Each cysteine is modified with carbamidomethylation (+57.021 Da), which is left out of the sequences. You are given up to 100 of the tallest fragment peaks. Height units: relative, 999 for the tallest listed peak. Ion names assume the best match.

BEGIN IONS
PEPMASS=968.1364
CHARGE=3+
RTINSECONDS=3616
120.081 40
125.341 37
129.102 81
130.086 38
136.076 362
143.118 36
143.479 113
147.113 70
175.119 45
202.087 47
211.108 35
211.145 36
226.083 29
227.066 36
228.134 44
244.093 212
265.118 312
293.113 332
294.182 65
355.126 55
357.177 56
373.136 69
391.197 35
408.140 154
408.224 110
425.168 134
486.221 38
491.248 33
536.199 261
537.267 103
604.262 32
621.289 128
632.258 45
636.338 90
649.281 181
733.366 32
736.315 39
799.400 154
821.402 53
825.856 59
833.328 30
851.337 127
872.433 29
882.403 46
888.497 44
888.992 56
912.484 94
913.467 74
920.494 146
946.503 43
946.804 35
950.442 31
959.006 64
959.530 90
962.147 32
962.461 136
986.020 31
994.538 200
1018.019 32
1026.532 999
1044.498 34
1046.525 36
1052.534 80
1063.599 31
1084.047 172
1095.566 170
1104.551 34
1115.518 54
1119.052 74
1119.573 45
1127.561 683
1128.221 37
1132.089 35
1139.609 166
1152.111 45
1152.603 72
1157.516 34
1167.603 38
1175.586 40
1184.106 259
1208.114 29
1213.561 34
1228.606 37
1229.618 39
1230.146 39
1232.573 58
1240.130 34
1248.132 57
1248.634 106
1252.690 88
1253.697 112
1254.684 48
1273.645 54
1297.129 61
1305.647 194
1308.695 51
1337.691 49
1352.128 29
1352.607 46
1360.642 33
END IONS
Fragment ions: 147.113 y1 +K | 294.182 y2 +F | 408.224 y3 +N | 537.267 y4 +E | 636.338 y5 +V | 799.400 y6 +Y | 912.484 y7 +I | 1026.532 y8 +N | 1139.609 y9 +L | 1252.690 y10 +I | 920.494 y15++ | 1084.047 y18++ +DPD | 1127.561 y19++ +S | 1184.106 y20++ +I | 1248.132 y21++ +Q | 1305.647 y22++ +D | 293.113 b2 +YE | 408.140 b3 +D | 536.199 b4 +Q | 649.281 b5 +I | 736.315 b6 +S | 851.337 b7 +D | 825.856 b14++ | 882.403 b15++ +I | 129.102 y1-H2O | 130.086 y1-NH3 | 391.197 y3-NH3 | 888.497 y15-CH4SO++ | 1018.019 y17-NH3++ | 1095.566 y19-CH4SO++ | 1119.052 y19-NH3++ | 1152.111 y20-CH4SO++ | 1175.586 y20-NH3++ | 1273.645 y22-CH4SO++ | 1297.129 y22-NH3++ | 632.258 b5-NH3 | 833.328 b7-H2O | 265.118 a2 | 621.289 a5 | 946.804 parent-CH4SO+++ | 962.461 parent-NH3+++ | 228.134 internal LN | 244.093 internal DQ | 355.126 internal EDQ-H2O | 357.177 internal DQI | 373.136 internal EDQ | 486.221 internal EDQI | 120.081 imm F | 136.076 imm Y | 888.992 y15-CH4SO++ M+1 | 1152.603 y20-CH4SO++ M+1 | 1248.634 y21++ M+1 | 1253.697 y10 M+1
Candidates: {"YEDQISDPDGNRM(ox)IILNIYVENFK": 0.99}
Formula: C128H196N32O43S | Theoretical neutral mass: 2901.3855 Da | Intensity explained: 76% | Backbone bonds with an ion: 17 of 23 | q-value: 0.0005 | Protein: Chromosome condensation protein dpy-27 (dpy-27, P48996) | Position in protein: 79-102 | Species: Caenorhabditis elegans | Precursor neutral mass: 2901.387 Da

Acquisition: Sample origin: Caenorhabditis elegans. Sample conditions: treatment: BS3 cross-linking; dose: 0.5 mM BS3; extract: in-gel trypsin digest of cross-linked bands. The peptides result from digestion with trypsin. The peptides were measured on Orbitrap Ascend.